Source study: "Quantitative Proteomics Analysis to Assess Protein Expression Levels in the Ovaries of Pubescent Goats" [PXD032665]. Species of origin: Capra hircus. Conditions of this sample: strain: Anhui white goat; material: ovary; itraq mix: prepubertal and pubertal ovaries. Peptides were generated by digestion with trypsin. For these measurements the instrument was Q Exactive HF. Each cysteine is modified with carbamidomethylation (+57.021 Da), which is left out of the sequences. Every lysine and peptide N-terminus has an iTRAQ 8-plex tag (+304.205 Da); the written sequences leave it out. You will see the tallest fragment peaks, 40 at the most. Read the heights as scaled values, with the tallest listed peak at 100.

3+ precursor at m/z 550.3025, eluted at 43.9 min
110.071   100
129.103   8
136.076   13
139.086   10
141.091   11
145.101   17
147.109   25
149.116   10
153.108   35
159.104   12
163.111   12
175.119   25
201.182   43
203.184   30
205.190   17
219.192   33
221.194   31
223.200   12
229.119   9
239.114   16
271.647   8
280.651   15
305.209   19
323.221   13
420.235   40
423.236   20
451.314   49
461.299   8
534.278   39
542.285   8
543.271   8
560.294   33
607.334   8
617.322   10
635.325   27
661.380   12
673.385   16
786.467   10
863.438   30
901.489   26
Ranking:
* DNTIN[Deamidated]LIHTFR (99%)
Modified residues: deamidation on N5
Elemental formula: C66[13C]7H117N20[15N]O22
Mass error: -1.8 ppm
Explained intensity: 52%
Bonds covered: 9 of 10
Precursor neutral mass: 1647.886 Da
Ions assigned: 110.071 H immonium | 175.119 y1 | 229.119 internal-IN[Deamidated] | 239.114 internal-HT | 271.647 y4-H2O++ | 280.651 y4++ | 420.235 b1 | 423.236 y3 | 534.278 b2 | 542.285 y4-H2O | 543.271 y4-NH3 | 560.294 y4 | 607.334 a3 | 617.322 b3-H2O | 635.325 b3 | 673.385 y5 | 786.467 y6 | 863.438 b5 | 901.489 y7